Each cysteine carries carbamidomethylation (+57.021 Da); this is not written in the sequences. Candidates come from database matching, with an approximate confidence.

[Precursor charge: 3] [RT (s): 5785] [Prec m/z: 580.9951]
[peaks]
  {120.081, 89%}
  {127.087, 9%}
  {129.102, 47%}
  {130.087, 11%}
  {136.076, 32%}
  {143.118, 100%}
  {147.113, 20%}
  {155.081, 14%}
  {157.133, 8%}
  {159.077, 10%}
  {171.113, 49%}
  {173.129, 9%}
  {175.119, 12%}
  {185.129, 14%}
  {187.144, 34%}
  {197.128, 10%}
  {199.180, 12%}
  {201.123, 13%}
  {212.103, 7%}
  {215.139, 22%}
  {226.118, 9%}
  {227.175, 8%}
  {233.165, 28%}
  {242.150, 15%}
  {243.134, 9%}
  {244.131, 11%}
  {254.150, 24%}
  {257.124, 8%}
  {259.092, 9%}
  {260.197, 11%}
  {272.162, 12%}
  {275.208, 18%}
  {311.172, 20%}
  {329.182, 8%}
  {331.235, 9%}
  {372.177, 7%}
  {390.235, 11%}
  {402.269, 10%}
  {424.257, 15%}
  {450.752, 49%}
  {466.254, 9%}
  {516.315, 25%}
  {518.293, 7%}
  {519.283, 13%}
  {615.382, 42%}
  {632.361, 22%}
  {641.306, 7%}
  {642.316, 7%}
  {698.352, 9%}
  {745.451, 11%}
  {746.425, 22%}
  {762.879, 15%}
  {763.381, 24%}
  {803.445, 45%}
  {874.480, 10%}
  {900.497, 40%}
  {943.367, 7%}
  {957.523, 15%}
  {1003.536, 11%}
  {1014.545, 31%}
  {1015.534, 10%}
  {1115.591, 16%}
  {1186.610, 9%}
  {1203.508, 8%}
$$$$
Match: GIASILATGGPGMVNAALK (prob. 99%)
Precursor error: +1.8 ppm
Matched intensity: 61%
Protein match: Aldehyde-alcohol dehydrogenase (adhE, A0AAX1K2M4)
Order not shown by the fragments: G1-I2, I5-A7
Peak assignments:
a2	143.12
b2	171.11
y9^2+	450.75
y1-H2O	129.10
y8	803.45
y6	615.38
y9	900.50
y11	1014.55
y5	516.32
int(IAS-H2O)	254.15
y7	746.43
b4-H2O	311.17
y1	147.11
y12	1115.59
b3	242.15
y10	957.52
b5-H2O	424.26
int(IA)	185.13
int(GP)	155.08
int(SI)	201.12
int(IL-CO)	199.18
int(IAS)	272.16
y2	260.20
y1-NH3	130.09
y4	402.27
int(AS)	159.08
y3	331.24
int(GP-CO)	127.09
int(SI-CO)	173.13
int(IL)	227.18
int(NAA)	257.12
b4	329.18
int(IA-CO)	157.13
int(GGP)	212.10

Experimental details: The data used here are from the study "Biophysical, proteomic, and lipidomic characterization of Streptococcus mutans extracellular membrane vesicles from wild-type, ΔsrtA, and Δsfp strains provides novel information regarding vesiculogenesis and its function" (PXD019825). Source organism: Streptococcus mutans serotype C. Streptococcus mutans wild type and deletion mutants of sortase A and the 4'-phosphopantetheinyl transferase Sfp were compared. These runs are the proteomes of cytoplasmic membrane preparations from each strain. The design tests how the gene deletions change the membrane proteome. Conditions of this sample: material: cytoplasmic membrane; medium: Terleckyj defined medium; genotype: srtA deletion. The protease here was trypsin. The data come from Q Exactive HF.